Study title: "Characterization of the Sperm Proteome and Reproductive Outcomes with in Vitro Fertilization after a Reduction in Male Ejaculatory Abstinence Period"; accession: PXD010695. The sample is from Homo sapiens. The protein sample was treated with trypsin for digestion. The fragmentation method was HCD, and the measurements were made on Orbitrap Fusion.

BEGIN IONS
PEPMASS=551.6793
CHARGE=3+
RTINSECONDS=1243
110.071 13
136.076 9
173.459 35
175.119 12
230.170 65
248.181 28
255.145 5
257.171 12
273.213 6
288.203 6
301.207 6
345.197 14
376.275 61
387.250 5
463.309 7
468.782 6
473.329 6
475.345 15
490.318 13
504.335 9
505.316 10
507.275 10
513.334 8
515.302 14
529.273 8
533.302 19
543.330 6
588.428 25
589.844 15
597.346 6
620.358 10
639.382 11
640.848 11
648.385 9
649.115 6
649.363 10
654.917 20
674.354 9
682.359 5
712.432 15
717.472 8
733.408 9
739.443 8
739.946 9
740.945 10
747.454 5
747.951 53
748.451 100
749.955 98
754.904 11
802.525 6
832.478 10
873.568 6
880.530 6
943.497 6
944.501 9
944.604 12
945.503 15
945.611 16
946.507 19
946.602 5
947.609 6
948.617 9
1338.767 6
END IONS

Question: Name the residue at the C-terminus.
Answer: It is lysine (K).

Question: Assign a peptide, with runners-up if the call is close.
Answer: [TMT6plex]-DAK[TMT6plex]YELVK[TMT6plex]
Est. probability: 99%

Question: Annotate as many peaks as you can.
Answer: 230.170 (intact tag); 376.275 (y1); 588.428 (y3); 654.917 (y7++); 533.302 (b5++); 589.844 (b6++); 475.345 (y2); 345.197 (b1); 639.382 (b7++); 136.076 (immonium Y); 717.472 (y4); 468.782 (b4++); 880.530 (y5); 387.250 (b3++)

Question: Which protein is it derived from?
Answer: 26S proteasome non-ATPase regulatory subunit 5 (PSMD5, Q16401), residues 454 to 461.